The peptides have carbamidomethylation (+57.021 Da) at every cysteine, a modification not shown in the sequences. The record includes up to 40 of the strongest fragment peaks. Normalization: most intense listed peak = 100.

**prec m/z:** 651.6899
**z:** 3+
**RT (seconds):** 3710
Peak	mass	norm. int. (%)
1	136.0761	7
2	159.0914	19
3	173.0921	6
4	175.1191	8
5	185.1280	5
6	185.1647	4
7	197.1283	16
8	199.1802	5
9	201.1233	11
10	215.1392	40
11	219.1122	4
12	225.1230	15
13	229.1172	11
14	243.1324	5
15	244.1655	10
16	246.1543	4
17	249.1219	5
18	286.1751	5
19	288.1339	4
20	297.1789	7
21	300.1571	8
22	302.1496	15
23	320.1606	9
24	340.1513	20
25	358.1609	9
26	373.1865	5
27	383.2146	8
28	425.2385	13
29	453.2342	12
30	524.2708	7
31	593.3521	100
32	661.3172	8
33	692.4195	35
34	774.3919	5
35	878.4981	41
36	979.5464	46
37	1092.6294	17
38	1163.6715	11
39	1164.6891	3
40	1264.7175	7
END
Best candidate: ELDLAFTALTWVPLHAR [0.99]
Modified residues: none | Formula: C92H141N23O24 | Matched intensity: 89% | Source protein: TfxG-like immunity protein against TfxA-like peptides (FRAAL3947, Q0RIS6) | Position in protein: 136-152 | Organism: Frankia alni | Precursor neutral mass: 1952.048 Da
Peak identities:
y5: 593.3521
y8: 979.5464
y7: 878.4981
a2: 215.1392
y6: 692.4195
b3-H2O: 340.1513
immonium W: 159.0914
y9: 1092.6294
internal VP: 197.1283
b2-H2O: 225.1230
internal AFT-H2O: 302.1496
b4-H2O: 453.2342
internal LD: 229.1172
y10: 1163.6715
internal LD-CO: 201.1233
b3: 358.1609
internal AFT: 320.1606
y1: 175.1191
internal DLA: 300.1571
y3: 383.2146
y11: 1264.7175
y5++: 297.1789
b5-H2O: 524.2708
internal TA: 173.0921
b2: 243.1324
internal LA: 185.1280
internal TAL: 286.1751
internal FT: 249.1219
internal AF: 219.1122
internal TW: 288.1339
y2: 246.1543

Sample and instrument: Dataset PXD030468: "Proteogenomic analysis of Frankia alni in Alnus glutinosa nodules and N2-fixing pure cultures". Taxon: Frankia alni. Recorded for this sample: strain: ACN14a. Enzyme used for proteolysis: trypsin. The mass spectrometer was Q Exactive HF.